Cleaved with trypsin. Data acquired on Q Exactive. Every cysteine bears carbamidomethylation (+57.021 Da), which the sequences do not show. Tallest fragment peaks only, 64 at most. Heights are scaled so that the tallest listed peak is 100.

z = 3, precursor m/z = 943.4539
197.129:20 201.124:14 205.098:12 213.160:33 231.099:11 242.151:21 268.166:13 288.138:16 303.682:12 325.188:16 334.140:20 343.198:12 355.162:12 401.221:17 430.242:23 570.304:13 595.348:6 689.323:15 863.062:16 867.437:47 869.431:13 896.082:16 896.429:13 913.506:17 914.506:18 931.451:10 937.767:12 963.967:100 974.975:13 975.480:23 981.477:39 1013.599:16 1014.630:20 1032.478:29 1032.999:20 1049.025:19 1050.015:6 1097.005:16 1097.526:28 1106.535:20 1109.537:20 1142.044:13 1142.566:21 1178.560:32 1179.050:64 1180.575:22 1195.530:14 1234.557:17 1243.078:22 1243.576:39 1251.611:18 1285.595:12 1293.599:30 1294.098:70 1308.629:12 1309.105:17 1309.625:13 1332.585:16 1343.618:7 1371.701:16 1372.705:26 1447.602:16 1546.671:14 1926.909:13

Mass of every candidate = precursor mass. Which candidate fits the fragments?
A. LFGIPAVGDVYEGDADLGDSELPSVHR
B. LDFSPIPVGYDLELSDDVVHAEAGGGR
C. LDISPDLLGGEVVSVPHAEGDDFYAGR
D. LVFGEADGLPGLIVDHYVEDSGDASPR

Answer: D

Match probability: 90%
What each peak is: 430.242 is y4; 689.323 is y7; 1032.478 is y10; 1195.530 is y11; 1332.585 is y12; 1447.602 is y13; 1546.671 is y14; 1926.909 is y18; 963.967 is y18++; 1049.025 is y20++; 1106.535 is y21++; 1142.044 is y22++; 1308.629 is y25++; 213.160 is b2; 1142.566 is b22++; 1097.526 is y21-H2O++; 268.166 is internal GLP; 325.188 is internal GLPG; 334.140 is internal FGE; 595.348 is internal PGLIVD